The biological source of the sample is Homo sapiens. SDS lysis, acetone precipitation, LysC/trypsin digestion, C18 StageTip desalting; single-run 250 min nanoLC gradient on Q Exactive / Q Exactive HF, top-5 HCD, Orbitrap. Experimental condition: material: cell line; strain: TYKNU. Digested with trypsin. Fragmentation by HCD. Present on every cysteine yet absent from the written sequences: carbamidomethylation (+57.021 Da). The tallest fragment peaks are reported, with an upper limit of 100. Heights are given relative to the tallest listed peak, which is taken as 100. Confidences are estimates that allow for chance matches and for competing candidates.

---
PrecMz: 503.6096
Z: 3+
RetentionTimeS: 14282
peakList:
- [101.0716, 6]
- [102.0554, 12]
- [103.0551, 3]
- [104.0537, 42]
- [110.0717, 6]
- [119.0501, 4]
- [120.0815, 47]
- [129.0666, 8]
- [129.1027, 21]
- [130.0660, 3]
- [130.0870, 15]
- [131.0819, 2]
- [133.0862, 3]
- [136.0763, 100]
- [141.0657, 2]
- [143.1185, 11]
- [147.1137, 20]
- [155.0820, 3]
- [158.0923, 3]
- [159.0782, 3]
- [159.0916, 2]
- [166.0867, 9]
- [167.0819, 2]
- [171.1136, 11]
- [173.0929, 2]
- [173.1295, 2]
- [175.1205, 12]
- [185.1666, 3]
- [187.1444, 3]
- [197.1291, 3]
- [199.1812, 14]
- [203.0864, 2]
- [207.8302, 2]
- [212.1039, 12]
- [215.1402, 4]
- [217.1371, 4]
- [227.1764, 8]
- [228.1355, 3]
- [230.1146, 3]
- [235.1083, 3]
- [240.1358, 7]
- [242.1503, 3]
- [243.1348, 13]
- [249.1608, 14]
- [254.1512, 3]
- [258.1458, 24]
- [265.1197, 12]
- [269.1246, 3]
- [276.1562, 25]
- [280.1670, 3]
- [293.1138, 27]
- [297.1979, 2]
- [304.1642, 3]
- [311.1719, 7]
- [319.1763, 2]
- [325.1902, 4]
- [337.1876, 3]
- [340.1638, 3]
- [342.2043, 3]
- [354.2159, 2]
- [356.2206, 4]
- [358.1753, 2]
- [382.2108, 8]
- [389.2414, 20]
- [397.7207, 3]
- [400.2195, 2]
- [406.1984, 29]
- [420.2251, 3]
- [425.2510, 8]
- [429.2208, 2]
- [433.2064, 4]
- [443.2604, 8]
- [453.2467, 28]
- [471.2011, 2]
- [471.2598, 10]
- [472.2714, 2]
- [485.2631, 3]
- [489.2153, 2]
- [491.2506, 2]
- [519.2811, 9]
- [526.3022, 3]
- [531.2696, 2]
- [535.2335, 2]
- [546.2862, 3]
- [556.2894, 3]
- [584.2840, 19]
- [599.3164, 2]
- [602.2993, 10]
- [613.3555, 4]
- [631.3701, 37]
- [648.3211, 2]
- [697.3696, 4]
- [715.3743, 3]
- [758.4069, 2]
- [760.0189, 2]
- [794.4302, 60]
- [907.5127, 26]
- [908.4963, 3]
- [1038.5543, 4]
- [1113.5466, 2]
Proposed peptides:
#1 AGLGTAMLYELIEK, very strong, 99%
Formula: C68H113N15O21S | Share of listed intensity explained: 76% | From protein: E3 ubiquitin-protein ligase RNF25 (RNF25, Q96BH1) | Position in protein: 107-120 | Measured neutral mass: 1507.807 Da | Order not shown by the fragments: A1-G2, G4-T5, E10-L11
Peak labels:
ion	m/z
y1	147.11
y2	276.16
y3	389.24
y5	631.37
y6	794.43
y6(2+)	397.72
y7	907.51
y8	1038.55
b2	129.07
b3	242.15
b5	400.22
b6	471.26
b7	602.30
b8	715.37
y1-H2O	129.10
y1-NH3	130.09
y2-H2O	258.15
y2-NH3(2+)	130.07
y5-H2O	613.36
b5-H2O	382.21
b6-H2O	453.25
b7-H2O	584.28
b8-H2O	697.37
a2	101.07
a6	443.26
int. GT-CO	131.08
int. GT-H2O	141.07
int. GL-CO	143.12
int. TA-H2O	155.08
int. GT	159.08
int. GL	171.11
int. TA	173.09
int. LI-CO	199.18
int. AM	203.09
int. GTA-H2O	212.10
int. EL-CO	215.14
int. LI	227.18
int. GLG	228.14
int. GTA	230.11
int. EL	243.13
int. YE-CO	265.12
int. YE	293.11
int. ELI	356.22
int. LYE	406.20
int. ELIE	485.26
int. LYEL	519.28
immonium E	102.06
immonium M	104.05
immonium Y	136.08